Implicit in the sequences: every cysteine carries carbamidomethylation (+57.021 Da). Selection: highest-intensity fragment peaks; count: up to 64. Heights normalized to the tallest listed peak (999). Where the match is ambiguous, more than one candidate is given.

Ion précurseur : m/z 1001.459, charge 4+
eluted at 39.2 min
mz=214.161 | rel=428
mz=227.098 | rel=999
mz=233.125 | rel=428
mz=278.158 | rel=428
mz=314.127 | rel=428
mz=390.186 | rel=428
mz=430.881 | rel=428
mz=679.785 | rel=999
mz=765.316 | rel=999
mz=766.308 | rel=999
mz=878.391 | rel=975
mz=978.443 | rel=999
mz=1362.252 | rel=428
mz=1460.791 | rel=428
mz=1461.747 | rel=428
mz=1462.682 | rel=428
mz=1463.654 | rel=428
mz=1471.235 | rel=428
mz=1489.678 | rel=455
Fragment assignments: y2 at 278.158, y6 at 765.316, y7 at 878.391, b11²⁺ at 679.785
Plausible peptides:
1) LTQHDDDIYEQFLEAFPEYSTPESVAVINEEDMK 60%
Measured neutral mass: 4001.807 Da

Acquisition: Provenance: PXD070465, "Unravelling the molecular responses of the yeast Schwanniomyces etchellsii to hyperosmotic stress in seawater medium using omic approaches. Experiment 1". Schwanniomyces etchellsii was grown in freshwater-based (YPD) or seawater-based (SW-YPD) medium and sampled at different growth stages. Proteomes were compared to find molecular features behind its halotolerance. Enzyme used for proteolysis: trypsin. Spectrometer: TripleTOF 6600+.